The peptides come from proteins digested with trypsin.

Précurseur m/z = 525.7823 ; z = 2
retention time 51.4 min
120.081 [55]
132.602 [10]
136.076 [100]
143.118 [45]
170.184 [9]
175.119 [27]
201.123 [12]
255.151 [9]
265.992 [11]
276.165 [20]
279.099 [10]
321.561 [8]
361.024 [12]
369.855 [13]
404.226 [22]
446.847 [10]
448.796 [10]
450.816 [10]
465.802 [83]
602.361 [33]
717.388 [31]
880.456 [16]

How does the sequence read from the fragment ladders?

The precursor ion (m/z 525.7823, charge 2+) has a neutral mass of 1049.550 Da.

y-ion ladder, read starting at the C-terminus, from H2O plus a proton (19.018):
y1 175.119: +156.101 = R
y2 276.165: +101.046 = T
y3 404.226: +128.061 = Q
y5 602.361: +198.135 = perhaps V + V
y6 717.388: +115.027 = D
y7 880.456: +163.068 = Y
Delta (MH+ - last y): 170.10 = a gap, perhaps A + V, or G + L/I

Putting the steps together: <gap 170.10>YD<gap 198.135>QTR. This is not a full sequence.

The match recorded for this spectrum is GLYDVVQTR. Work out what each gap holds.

170.10 = GL (calculated 170.106)
198.135 = VV (calculated 198.137)
The peptide's calculated mass is 1049.551 Da.

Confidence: very strong, 99%
Labelled peaks:
- y1, 175.119
- y2, 276.165
- y3, 404.226
- y5, 602.361
- y6, 717.388
- y7, 880.456
- a2, 143.118
- internal-YD, 279.099
- Y immonium, 136.076